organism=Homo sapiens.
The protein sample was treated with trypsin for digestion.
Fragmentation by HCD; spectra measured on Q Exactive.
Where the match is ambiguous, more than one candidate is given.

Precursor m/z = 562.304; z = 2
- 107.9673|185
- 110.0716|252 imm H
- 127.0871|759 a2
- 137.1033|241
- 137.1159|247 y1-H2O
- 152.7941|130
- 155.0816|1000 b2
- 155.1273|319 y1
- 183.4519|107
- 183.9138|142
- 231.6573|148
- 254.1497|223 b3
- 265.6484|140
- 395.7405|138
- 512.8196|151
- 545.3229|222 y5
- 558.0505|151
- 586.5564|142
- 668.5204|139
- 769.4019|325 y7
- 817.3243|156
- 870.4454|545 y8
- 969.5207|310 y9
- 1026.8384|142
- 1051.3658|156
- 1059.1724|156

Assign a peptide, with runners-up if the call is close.
GPVTSHGFSVK(+8.01), probability 0.99